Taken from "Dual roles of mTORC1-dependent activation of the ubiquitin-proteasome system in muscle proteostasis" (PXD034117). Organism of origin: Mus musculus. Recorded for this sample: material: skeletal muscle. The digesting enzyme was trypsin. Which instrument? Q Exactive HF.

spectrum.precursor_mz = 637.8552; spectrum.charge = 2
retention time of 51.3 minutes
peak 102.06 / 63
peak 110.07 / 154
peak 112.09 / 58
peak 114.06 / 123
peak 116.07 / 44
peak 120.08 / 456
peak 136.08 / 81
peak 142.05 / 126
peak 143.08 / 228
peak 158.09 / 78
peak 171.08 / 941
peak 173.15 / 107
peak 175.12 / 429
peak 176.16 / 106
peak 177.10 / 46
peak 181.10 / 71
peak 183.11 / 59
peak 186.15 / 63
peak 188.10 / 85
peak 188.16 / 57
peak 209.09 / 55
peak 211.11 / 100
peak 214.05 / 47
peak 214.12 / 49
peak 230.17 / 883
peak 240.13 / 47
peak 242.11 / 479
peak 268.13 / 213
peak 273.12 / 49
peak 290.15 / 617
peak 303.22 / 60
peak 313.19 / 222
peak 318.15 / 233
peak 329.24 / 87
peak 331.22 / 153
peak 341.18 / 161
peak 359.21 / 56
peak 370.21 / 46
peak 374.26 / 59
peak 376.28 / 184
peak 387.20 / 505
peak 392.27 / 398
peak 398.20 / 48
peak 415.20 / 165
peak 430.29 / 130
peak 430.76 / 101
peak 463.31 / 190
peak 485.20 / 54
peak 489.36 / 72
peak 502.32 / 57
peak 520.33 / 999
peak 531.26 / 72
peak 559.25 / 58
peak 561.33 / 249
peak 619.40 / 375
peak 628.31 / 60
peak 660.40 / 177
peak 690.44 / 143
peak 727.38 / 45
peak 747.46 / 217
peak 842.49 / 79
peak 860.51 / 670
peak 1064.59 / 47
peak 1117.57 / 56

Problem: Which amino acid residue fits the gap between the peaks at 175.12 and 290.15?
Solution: The residue matching the gap of 115.03 is aspartate (D), residue mass 115.03.

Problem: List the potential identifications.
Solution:
1. [TMT6plex]-TVMVIPDDR (very strong, 99%)

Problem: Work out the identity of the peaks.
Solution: 112.09 is imm(R-NH3), 158.09 is y1-NH3, 175.12 is y1, 230.17 is whole tag, 273.12 is y2-NH3, 290.15 is y2, 303.22 is a1, 331.22 is b1, 430.29 is b2, 485.20 is y4-NH3, 561.33 is b3, 660.40 is b4